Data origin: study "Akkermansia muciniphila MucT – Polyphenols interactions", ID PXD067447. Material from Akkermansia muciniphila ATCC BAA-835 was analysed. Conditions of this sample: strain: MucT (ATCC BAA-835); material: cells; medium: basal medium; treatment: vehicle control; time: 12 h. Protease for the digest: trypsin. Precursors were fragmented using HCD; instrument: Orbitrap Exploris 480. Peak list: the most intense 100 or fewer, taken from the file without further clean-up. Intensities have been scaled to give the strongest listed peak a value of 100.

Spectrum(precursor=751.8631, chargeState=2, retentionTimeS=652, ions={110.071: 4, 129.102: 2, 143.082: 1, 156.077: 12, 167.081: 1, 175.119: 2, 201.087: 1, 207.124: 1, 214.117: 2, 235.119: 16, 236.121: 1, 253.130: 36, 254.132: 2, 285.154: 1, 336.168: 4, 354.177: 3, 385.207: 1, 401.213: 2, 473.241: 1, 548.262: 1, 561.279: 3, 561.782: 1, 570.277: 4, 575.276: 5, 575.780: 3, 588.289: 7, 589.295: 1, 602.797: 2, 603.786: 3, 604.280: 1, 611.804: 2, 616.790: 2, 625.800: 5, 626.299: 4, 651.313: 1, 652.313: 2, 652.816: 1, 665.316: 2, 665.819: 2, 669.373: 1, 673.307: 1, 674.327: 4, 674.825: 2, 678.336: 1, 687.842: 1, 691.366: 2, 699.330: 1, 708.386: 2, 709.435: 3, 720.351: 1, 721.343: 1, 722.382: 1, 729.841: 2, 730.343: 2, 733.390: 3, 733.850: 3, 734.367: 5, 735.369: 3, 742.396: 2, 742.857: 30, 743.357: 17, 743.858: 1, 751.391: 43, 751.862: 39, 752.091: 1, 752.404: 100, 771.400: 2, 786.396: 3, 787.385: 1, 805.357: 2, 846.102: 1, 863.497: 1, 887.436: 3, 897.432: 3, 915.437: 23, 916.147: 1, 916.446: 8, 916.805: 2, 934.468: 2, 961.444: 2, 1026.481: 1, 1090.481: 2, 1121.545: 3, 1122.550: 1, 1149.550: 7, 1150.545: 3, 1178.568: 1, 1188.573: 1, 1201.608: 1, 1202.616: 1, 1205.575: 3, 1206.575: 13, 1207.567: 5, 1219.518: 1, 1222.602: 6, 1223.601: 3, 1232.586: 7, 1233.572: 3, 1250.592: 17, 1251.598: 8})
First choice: ERQQMLEPHTPH
Confidence: 99%
PTMs: none
Chemical formula: C63H99N21O20S
Error: +1.4 ppm
Explained intensity: 55%
Bond coverage: 7 of 11
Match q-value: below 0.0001
Species: Akkermansia muciniphila
Neutral mass: 1501.712 Da
Order not shown by the fragments: E1-Q4, P8-H9
Explained peaks: H immonium at 110.071 | y1 at 156.077 | y2-H2O at 235.119 | y2-H2O isotope at 236.121 | y2 at 253.130 | y2 isotope at 254.132 | y3-H2O at 336.168 | y3 at 354.177 | y5-H2O at 570.277 | b9++ at 575.276 | b9++ isotope at 575.780 | y5 at 588.289 | y5 isotope at 589.295 | b10-H2O++ at 616.790 | b10++ at 625.800 | b10++ isotope at 626.299 | b11-H2O++ at 665.316 | b11-H2O++ isotope at 665.819 | b5 at 673.307 | b11++ at 674.327 | b11++ isotope at 674.825 | y11-H2O++ at 678.336 | y6-H2O at 699.330 | parent-H2O++ at 742.857 | parent-H2O++ isotope at 743.357 | parent-H2O++ 2nd isotope at 743.858 | parent++ at 751.862 | b6 at 786.396 | a7 at 887.436 | b7-H2O at 897.432 | b7 at 915.437 | b7 isotope at 916.446 | y8 at 961.444 | a9 at 1121.545 | a9 isotope at 1122.550 | b9 at 1149.550 | b9 isotope at 1150.545 | a10 at 1222.602 | a10 isotope at 1223.601 | b10-H2O at 1232.586 | b10-NH3 at 1233.572 | b10 at 1250.592 | b10 isotope at 1251.598
Likely also present: AAAAEEGVQEM(+15.99)PER [z=2] - b2 at 143.082 | y1 at 175.119 | b3 at 214.117 | b4 at 285.154 | y3 at 401.213 | y9 at 1090.481 | y10 at 1219.518